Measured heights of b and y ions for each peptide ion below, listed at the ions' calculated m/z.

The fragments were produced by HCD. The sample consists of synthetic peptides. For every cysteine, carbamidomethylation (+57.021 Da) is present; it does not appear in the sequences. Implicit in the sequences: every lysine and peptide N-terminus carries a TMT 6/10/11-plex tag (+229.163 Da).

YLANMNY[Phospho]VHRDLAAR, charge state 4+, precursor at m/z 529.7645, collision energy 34
175.119 / 13 [y1+]
246.156 / 4 [y2+]
280.160 / 2 [y7+++]
317.193 / 7 [y3+]
351.206 / 13 [y6++]
393.234 / 41 [b1+]
419.736 / 35 [y7++]
430.277 / 19 [y4+]
432.207 / 3 [y10+++]
469.270 / 30 [y8++]
475.887 / 6 [y11+++]
506.318 / 65 [b2+]
513.901 / 2 [y12+++]
545.304 / 7 [y5+]
577.355 / 59 [b3+]
590.785 / 63 [y9++]
647.806 / 100 [y10++]
691.398 / 61 [b4+]
701.405 / 2 [y6+]
713.326 / 30 [y11++]
770.348 / 9 [y12++]
805.867 / 2 [y13++]
822.438 / 4 [b5+]

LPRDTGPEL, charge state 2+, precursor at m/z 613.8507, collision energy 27
132.102 / 3 [y1+]
343.254 / 58 [b1+]
356.221 / 62 [b4++]
358.197 / 18 [y3+]
406.745 / 11 [b5++]
415.219 / 5 [y4+]
435.256 / 7 [b6++]
483.782 / 8 [b7++]
516.266 / 11 [y5+]
548.303 / 100 [b8++]
711.435 / 12 [b4+]
869.504 / 2 [b6+]
884.447 / 31 [y8+]
1095.600 / 3 [b8+]

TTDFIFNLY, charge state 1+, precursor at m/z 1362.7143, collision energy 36
331.218 / 8 [b1+]
432.266 / 4 [b2+]
547.292 / 100 [b3+]
694.361 / 49 [b4+]
807.445 / 22 [b5+]
954.513 / 10 [b6+]
1068.556 / 9 [b7+]
1181.640 / 1 [b8+]

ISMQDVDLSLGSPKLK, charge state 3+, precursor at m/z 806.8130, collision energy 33
343.254 / 55 [b1+]
376.276 / 45 [y1+]
430.286 / 18 [b2+]
472.339 / 100 [y4++]
489.360 / 18 [y2+]
515.855 / 45 [y5++]
544.366 / 64 [y6++]
561.327 / 18 [b3+]
600.908 / 36 [y7++]
644.424 / 36 [y8++]
689.385 / 18 [b4+]
700.966 / 100 [y9++]
758.479 / 18 [y10++]
804.412 / 73 [b5+]
808.013 / 55 [y11++]
865.527 / 9 [y12++]
903.481 / 18 [b6+]
929.556 / 9 [y13++]
943.670 / 45 [y4+]
1018.508 / 55 [b7+]
1022.082 / 9 [b15++]
1030.703 / 9 [y5+]
1038.592 / 27 [y15++]
1087.724 / 36 [y6+]

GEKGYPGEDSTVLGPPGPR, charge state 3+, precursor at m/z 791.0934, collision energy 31
175.119 / 4 [y1+]
262.153 / 2 [y5++]
272.172 / 3 [y2+]
287.192 / 2 [b1+]
329.193 / 1 [y3+]
387.250 / 6 [b3++]
415.760 / 12 [b4++]
416.234 / 7 [b2+]
426.246 / 4 [y4+]
497.292 / 100 [b5++]
523.299 / 20 [y5+]
545.818 / 5 [b6++]
574.329 / 10 [b7++]
580.320 / 38 [y6+]
638.851 / 28 [b8++]
689.852 / 17 [y14++]
693.404 / 32 [y7+]
696.364 / 86 [b9++]
739.880 / 18 [b10++]
771.383 / 2 [y15++]
792.473 / 12 [y8+]
839.938 / 40 [b12++]
893.520 / 9 [y9+]
896.480 / 30 [b13++]
924.991 / 32 [b14++]
973.517 / 2 [b15++]
978.523 / 8 [y17++]
980.552 / 48 [y10+]
993.577 / 20 [b5+]
1043.044 / 2 [y18++]
1050.554 / 2 [b17++]
1095.579 / 16 [y11+]
1099.081 / 8 [b18++]
1224.622 / 4 [y12+]
1281.643 / 8 [y13+]
1378.696 / 41 [y14+]
1391.721 / 1 [b9+]
1541.759 / 2 [y15+]
1598.781 / 3 [y16+]

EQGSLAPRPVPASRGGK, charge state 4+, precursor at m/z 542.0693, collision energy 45
188.642 / 1 [y1++]
217.152 / 4 [y2++]
301.185 / 1 [y7+++]
323.714 / 3 [y4++]
359.213 / 31 [b1+]
367.230 / 2 [y5++]
376.276 / 14 [y1+]
402.748 / 2 [y6++]
450.944 / 5 [y11+++]
451.274 / 44 [y7++]
474.623 / 2 [y12+++]
487.271 / 20 [b2+]
490.319 / 68 [y3+]
500.809 / 5 [y8++]
512.318 / 2 [y13+++]
534.804 / 19 [b8++]
541.328 / 3 [y14+++]
544.293 / 42 [b3+]
549.335 / 63 [y9++]
559.320 / 3 [b14+++]
560.335 / 3 [y15+++]
583.330 / 7 [b9++]
603.021 / 9 [y16+++]
631.325 / 100 [b4+]
632.864 / 29 [b10++]
675.912 / 2 [y11++]
681.391 / 4 [b11++]
716.909 / 8 [b12++]
733.452 / 2 [y5+]
744.409 / 58 [b5+]
760.425 / 6 [b13++]
767.973 / 1 [y13++]
804.489 / 3 [y6+]
815.446 / 38 [b6+]
839.999 / 4 [y15++]
901.542 / 21 [y7+]
904.029 / 3 [y16++]
912.499 / 4 [b7+]
1000.610 / 2 [y8+]
1097.663 / 12 [y9+]
1361.774 / 2 [b11+]